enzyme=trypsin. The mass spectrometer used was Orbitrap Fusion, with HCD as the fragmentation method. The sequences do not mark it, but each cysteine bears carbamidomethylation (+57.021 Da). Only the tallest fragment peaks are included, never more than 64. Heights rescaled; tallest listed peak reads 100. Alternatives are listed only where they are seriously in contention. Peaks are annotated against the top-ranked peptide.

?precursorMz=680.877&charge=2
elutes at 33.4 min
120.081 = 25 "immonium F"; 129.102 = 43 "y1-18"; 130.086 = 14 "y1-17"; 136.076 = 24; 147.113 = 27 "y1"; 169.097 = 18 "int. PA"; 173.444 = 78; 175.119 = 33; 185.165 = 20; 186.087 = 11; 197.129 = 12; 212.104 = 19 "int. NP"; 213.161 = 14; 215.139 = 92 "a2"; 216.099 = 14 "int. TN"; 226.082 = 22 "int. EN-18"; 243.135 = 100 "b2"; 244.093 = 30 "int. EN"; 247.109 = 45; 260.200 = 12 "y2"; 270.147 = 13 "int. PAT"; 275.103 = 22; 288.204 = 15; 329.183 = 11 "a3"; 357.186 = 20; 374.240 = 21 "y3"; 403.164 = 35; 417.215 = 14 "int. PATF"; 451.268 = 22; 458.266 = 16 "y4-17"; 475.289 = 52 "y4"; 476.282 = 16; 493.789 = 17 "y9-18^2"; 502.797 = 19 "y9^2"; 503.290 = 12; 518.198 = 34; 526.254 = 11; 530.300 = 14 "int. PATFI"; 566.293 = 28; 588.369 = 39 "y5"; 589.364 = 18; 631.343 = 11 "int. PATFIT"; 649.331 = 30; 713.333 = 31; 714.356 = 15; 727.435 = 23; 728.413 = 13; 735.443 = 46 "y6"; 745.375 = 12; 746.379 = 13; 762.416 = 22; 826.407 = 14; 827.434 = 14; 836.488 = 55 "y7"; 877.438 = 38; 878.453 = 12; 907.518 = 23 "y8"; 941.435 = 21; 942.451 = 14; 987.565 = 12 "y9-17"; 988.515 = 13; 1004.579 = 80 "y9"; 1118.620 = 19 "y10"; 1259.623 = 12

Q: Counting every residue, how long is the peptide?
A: Residues: 12.

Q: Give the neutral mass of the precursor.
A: Computed: 1359.739 Da. Method: (m/z − 1.00728) × 2.

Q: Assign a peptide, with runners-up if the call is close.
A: IENPATFITNLK
Estimated confidence: confident, 99%

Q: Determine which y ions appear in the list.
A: y1, y2, y3, y4, y5, y6, y7, y8, y9 and y10.

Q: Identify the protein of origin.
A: Fic family protein (HMPREF0397_1493, D5RE58), residues 26 to 37.

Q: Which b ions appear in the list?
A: b2.